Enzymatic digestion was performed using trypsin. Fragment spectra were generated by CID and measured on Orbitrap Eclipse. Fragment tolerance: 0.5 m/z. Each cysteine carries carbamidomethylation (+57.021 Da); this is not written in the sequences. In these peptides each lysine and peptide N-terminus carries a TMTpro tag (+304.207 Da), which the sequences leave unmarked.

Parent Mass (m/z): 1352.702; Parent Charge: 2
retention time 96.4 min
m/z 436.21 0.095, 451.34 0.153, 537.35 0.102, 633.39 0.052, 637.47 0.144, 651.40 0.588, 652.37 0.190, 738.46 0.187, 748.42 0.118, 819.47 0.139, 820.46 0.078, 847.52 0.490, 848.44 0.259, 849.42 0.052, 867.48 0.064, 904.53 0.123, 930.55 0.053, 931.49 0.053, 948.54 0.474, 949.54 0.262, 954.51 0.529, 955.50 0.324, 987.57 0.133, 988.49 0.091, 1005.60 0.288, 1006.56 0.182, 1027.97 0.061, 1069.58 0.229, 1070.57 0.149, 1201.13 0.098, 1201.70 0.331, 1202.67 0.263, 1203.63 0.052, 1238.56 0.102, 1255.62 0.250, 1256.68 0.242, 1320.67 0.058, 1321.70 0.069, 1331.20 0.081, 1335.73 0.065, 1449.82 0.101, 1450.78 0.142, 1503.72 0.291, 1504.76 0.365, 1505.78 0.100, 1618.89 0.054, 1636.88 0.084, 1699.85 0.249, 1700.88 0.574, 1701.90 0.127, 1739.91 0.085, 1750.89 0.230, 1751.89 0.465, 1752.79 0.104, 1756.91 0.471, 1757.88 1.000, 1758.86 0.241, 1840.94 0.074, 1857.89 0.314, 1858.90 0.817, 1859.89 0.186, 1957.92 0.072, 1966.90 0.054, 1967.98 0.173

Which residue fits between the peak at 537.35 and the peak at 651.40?
The step is 114.05; asparagine (N) has residue mass 114.04 and matches it.

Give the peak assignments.
451.34: y1 +K
637.47: y2 +W
738.46: y3 +T
867.48: y4 +E
954.51: y5 +S
1069.58: y6 +D
1255.62: y7 +W
1503.72: y9 +FT
1699.85: y11 +PV
1756.91: y12 +G
1857.89: y13 +T
1027.97: y15++ +PV
436.21: b1 +M
537.35: b2 +T
651.40: b3 +N
748.42: b4 +P
847.52: b5 +V
948.54: b6 +T
1005.60: b7 +G
1201.70: b9 +PV
1449.82: b11 +FT
1750.89: b13 +WD
1966.90: b15 +SE
1238.56: y7-NH3
1739.91: y12-NH3
1840.94: y13-NH3
633.39: b3-H2O
930.55: b6-H2O
987.57: b7-H2O
1618.89: b12-NH3
819.47: a5
1320.67: a10
652.37: b3 isotope
848.44: b5 isotope
949.54: b6 isotope
955.50: y5 isotope
1006.56: b7 isotope
1070.57: y6 isotope
1202.67: b9 isotope
1256.68: y7 isotope

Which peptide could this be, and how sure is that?
1. MTNPVTGPVFTWDSETWK - firm, 99%

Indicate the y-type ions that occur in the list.
y1, y2, y3, y4, y5, y6, y7, y9, y11, y12, y13 and y15.

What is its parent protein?
Outer membrane stress sensor protease DegS (KY5_2774, A0A291Q840), residues 242 to 259.

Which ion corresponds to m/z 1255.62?
m/z: 1255.62 | Ion: y7 | Description: the last 7 residues (WDSETWK), charge 1+

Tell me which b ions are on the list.
b1, b2, b3, b4, b5, b6, b7, b9, b11, b13 and b15.